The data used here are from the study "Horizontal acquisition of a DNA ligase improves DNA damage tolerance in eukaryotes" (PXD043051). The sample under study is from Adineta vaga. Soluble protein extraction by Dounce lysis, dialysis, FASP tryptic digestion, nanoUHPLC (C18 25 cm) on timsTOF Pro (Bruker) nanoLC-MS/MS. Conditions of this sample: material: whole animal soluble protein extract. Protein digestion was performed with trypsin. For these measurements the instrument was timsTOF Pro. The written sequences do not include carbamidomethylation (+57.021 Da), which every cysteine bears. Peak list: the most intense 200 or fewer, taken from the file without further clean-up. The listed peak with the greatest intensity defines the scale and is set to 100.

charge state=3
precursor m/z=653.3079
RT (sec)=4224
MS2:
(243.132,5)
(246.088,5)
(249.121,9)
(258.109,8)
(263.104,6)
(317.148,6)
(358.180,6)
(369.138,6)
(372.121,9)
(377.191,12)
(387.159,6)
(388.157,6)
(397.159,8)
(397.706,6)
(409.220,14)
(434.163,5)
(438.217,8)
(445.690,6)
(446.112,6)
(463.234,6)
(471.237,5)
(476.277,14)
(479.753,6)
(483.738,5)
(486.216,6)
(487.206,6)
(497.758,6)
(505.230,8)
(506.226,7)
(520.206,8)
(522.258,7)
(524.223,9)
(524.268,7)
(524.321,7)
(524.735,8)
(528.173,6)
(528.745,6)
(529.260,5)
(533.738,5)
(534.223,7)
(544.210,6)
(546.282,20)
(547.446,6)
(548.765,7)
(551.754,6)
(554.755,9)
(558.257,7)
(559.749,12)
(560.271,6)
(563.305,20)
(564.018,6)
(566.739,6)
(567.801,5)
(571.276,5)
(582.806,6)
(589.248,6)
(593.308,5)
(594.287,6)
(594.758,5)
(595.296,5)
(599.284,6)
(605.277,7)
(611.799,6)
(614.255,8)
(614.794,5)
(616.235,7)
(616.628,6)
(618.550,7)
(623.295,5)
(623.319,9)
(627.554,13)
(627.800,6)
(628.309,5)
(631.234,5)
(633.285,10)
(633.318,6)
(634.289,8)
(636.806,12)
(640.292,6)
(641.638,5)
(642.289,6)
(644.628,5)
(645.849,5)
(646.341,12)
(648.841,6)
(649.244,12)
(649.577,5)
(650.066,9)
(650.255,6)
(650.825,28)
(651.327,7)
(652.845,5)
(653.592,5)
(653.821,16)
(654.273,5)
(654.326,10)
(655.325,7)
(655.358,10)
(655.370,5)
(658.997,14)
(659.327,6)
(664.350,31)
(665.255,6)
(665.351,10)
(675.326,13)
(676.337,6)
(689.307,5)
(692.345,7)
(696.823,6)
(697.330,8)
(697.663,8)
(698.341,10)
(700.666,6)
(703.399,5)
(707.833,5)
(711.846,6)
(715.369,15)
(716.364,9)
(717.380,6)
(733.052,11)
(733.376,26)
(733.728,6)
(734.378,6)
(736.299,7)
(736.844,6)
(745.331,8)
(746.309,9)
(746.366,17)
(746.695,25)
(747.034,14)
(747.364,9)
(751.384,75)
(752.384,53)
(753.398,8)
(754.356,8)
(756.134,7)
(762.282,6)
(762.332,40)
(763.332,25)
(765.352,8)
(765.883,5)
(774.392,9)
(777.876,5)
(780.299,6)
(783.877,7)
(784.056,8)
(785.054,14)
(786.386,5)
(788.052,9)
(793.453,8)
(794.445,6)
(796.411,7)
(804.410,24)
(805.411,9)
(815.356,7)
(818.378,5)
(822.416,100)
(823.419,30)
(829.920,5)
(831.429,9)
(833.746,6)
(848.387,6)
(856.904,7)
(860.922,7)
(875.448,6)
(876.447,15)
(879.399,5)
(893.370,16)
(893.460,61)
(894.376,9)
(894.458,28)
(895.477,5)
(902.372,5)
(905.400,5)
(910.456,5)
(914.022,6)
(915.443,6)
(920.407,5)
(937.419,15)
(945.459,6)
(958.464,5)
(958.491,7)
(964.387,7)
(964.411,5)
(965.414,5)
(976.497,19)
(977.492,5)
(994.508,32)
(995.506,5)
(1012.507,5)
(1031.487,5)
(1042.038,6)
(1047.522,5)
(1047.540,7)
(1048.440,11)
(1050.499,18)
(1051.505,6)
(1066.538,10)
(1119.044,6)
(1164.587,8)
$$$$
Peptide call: LDFEQEMATAASTSSLEK (confident, 99%)
Elemental formula: C82H132N20O33S
Error: +1.6 ppm
Intensity explained: 39%
Cleavages seen: 11 of 17
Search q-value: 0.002
Order not shown by the fragments: L1-E4, S15-K18
Ions assigned: {"822.42": "y8", "751.38": "y7", "893.46": "y9", "752.38": "y7 iso1", "762.33": "b6", "994.51": "y10", "664.35": "y6", "823.42": "y8 iso1", "894.46": "y9 iso1", "733.38": "y7-18", "763.33": "b6 iso1", "804.41": "y8-18", "546.28": "y5-17", "563.31": "y5", "976.50": "y10-18", "893.37": "b7", "476.28": "y4", "646.34": "y6-18", "1048.44": "b9-17", "633.29": "b5", "665.35": "y6 iso1", "805.41": "y8-18 iso1", "894.38": "b7 iso1", "505.23": "b4", "634.29": "b5 iso1", "520.21": "internal-DFEQ", "258.11": "internal-EQ", "534.22": "internal-FEQE", "524.27": "y11-18^2+", "1047.54": "y11-18", "263.10": "internal-DF", "497.76": "y10^2+", "734.38": "y7-18 iso1", "358.18": "b3-18", "875.45": "y9-18", "964.41": "b8", "995.51": "y10 iso1", "965.41": "b8 iso1"}